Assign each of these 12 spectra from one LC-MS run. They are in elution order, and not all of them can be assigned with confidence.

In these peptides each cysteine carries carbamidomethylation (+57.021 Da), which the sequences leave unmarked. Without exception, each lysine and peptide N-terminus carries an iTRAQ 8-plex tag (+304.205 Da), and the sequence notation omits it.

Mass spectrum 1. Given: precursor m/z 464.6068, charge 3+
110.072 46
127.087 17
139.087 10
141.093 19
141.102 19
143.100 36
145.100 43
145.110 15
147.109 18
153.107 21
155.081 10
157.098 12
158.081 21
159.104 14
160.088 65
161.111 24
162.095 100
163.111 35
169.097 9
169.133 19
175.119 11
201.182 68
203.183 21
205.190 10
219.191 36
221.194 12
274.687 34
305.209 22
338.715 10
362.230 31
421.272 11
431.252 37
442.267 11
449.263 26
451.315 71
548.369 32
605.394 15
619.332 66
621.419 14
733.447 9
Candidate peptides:
#1 GSP(ox)GPAGPK (confidence 75%)
Fragment ions: 274.687 = y2^2, 305.209 = intact tag, 338.715 = y4^2, 362.230 = b1, 421.272 = a2, 431.252 = b2-H2O, 449.263 = b2, 451.315 = y1, 548.369 = y2, 605.394 = y3, 619.332 = b4

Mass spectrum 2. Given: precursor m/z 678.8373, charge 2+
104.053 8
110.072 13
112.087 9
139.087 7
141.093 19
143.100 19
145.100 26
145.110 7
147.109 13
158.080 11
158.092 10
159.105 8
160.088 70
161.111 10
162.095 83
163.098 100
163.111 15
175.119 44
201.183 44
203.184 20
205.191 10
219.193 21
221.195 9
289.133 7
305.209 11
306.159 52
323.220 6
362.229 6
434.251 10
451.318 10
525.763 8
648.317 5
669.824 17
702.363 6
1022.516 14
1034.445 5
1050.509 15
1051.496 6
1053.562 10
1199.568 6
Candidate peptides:
#1 EREMAEMR with an M+1 precursor (confidence 50%)
Fragment ions: 104.053 = immonium M, 112.087 = immonium R-NH3, 158.092 = y1-NH3, 175.119 = y1, 289.133 = y2-NH3, 306.159 = y2, 434.251 = b1, 525.763 = b6^2, 669.824 = precursor-NH3^2, 702.363 = b3-NH3, 1022.516 = a6, 1050.509 = b6

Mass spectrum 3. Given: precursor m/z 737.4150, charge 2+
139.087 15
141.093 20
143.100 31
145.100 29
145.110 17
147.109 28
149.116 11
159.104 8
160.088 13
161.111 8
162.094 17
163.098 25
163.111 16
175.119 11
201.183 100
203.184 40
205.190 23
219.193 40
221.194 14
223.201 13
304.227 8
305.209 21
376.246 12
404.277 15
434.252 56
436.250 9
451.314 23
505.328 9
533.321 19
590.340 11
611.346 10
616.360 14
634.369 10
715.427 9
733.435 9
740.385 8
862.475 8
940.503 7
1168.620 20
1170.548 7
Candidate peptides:
#1 EVTVECK with an M+1 precursor (confidence 99%)
Fragment ions: 305.209 = intact tag, 434.252 = b1, 451.314 = y1, 505.328 = a2, 533.321 = b2, 611.346 = y2, 616.360 = b3-H2O, 634.369 = b3, 715.427 = b4-H2O, 733.435 = b4, 740.385 = y3, 862.475 = b5, 940.503 = y5

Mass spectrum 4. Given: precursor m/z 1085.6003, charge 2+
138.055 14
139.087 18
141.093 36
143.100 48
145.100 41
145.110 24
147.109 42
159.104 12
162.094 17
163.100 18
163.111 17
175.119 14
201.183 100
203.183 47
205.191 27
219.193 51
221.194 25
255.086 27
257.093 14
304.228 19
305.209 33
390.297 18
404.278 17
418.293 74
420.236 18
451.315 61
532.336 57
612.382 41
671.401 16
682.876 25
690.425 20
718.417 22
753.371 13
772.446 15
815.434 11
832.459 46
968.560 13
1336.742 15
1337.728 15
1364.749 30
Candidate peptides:
#1 LNWNPSPSPVTGYK with an M+2 precursor (confidence 99%)
Fragment ions: 305.209 = intact tag, 390.297 = a1, 418.293 = b1, 451.315 = y1, 532.336 = b2, 671.401 = y3, 690.425 = a3, 718.417 = b3, 772.446 = y4, 815.434 = b4-NH3, 832.459 = b4, 968.560 = y6, 1336.742 = y10

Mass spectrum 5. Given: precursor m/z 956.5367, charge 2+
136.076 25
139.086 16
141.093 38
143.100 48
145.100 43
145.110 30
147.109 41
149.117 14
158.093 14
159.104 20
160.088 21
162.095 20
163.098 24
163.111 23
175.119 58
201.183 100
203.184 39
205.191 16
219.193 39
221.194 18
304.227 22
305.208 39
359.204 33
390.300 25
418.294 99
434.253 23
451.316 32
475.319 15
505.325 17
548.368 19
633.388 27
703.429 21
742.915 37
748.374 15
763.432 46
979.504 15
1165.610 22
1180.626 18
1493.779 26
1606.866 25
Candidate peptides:
#1 LSQLSVTDVTTSSLR with an M+1 precursor (confidence 99%)
Fragment ions: 158.093 = y1-NH3, 175.119 = y1, 390.300 = a1, 418.294 = b1, 505.325 = b2, 633.388 = b3, 763.432 = y7, 979.504 = y9, 1165.610 = y11, 1493.779 = y14

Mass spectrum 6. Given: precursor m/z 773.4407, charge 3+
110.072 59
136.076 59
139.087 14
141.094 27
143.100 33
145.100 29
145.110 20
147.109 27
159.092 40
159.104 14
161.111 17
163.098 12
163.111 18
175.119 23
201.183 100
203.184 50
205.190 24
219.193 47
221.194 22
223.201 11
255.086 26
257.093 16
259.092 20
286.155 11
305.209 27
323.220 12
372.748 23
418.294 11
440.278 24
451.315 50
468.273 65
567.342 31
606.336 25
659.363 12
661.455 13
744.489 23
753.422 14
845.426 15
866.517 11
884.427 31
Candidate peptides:
#1 YVWLVYEQDRPLK with an M+1 precursor (confidence 95%)
Fragment ions: 136.076 = immonium Y, 159.092 = immonium W, 440.278 = a1, 451.315 = y1, 468.273 = b1, 567.342 = b2, 661.455 = y3, 753.422 = b3, 866.517 = b4

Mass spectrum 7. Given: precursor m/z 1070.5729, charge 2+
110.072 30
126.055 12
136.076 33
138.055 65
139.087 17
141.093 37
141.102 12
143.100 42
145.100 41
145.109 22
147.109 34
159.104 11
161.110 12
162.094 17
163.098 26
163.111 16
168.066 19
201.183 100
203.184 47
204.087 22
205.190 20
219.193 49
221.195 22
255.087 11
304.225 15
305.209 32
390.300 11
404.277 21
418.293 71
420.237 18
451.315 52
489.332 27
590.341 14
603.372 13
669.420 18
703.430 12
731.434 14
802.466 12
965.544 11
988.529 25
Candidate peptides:
#1 LANQAADYFGDAFK with an M+1 precursor (confidence 99%)
Fragment ions: 136.076 = immonium Y, 305.209 = intact tag, 390.300 = a1, 418.293 = b1, 451.315 = y1, 489.332 = b2, 603.372 = b3, 669.420 = y3, 703.430 = a4, 731.434 = b4, 802.466 = b5, 988.529 = b7

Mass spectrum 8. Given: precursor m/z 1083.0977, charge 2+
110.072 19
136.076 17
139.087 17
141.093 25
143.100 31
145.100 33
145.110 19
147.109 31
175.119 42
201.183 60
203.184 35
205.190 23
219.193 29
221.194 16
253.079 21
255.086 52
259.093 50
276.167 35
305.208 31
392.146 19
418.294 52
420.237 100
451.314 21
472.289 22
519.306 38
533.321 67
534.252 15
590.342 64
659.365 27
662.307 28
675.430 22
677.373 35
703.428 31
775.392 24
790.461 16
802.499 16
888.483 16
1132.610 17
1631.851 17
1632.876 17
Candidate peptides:
#1 LDGLVETPTGYIESLPR with an M+1 precursor (confidence 99%)
Fragment ions: 136.076 = immonium Y, 175.119 = y1, 418.294 = b1, 472.289 = y4, 533.321 = b2, 590.342 = b3, 675.430 = a4, 703.428 = b4, 802.499 = b5, 1132.610 = y10, 1631.851 = y15

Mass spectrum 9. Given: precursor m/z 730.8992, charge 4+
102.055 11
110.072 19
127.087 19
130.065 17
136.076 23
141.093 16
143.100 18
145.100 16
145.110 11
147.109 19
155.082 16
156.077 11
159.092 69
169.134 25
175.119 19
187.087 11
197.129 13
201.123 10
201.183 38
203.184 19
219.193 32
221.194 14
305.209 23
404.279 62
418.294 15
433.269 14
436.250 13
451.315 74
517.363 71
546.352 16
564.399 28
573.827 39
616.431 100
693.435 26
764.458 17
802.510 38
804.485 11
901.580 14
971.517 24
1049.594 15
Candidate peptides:
#1 VLVWVTDGGSSDPVGPPMQELK with an M+1 precursor (confidence 90%)
Fragment ions: 102.055 = immonium E, 127.087 = int GP-CO, 155.082 = int GP, 159.092 = immonium W, 169.134 = int PV-CO, 197.129 = int PV, 201.123 = int VT, 305.209 = intact tag, 404.279 = b1, 451.315 = y1, 517.363 = b2, 564.399 = y2, 573.827 = y7^2, 616.431 = b3, 693.435 = y3, 802.510 = b4, 901.580 = b5, 1049.594 = y6

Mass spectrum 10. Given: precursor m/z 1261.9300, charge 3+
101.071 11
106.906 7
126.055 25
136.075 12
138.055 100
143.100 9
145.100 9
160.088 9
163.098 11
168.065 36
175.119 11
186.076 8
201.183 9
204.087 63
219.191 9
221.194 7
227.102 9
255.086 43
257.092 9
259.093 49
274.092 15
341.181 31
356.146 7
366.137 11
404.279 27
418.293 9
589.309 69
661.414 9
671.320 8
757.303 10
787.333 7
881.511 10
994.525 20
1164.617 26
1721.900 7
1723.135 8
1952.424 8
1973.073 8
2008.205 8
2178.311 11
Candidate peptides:
#1 VSGISMDVAVPEETGQDPALEVEQCSCPPGYR with an M+2 precursor (confidence 60%)
Fragment ions: 101.071 = immonium Q, 136.075 = immonium Y, 175.119 = y1, 356.146 = int PEE, 404.279 = b1, 589.309 = y5, 661.414 = b4, 994.525 = b7, 1164.617 = b9

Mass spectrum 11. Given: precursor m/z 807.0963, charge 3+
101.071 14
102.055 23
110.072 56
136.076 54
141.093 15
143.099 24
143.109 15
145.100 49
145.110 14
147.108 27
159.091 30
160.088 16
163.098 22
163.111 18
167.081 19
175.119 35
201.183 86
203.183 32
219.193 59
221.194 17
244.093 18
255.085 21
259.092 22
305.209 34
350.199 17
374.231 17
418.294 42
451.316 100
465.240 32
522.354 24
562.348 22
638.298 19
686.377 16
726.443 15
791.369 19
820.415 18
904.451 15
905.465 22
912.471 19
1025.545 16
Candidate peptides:
#1 YCYLQNEVFGLFQK with an M+2 precursor (confidence 55%)
Fragment ions: 101.071 = immonium Q, 102.055 = immonium E, 136.076 = immonium Y, 451.316 = y1, 562.348 = y2-NH3, 726.443 = y3, 791.369 = b3, 904.451 = b4

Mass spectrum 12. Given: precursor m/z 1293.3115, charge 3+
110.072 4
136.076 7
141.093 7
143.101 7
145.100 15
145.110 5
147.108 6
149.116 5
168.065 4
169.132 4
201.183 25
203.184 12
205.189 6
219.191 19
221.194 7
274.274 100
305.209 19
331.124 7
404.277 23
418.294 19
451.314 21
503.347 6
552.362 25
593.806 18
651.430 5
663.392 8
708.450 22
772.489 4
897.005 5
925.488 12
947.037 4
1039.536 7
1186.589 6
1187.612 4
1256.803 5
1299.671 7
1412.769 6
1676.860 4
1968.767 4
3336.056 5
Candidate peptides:
#1 SGTIFDNFLITNDEAYAEEFGNETWGVTK with an M+1 precursor (confidence 80%)
Fragment ions: 136.076 = immonium Y, 305.209 = intact tag, 331.124 = int TND, 451.314 = y1, 552.362 = y2, 651.430 = y3, 663.392 = b4, 708.450 = y4, 925.488 = b6, 1039.536 = b7, 1186.589 = b8, 1299.671 = b9, 1412.769 = b10

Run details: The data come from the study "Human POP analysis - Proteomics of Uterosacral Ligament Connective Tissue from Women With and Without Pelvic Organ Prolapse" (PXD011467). Taxonomy: Homo sapiens. Sample details: material: uterosacral ligament connective tissue. The enzyme used for digestion was trypsin. The mass spectrometer used for acquisition was Q Exactive.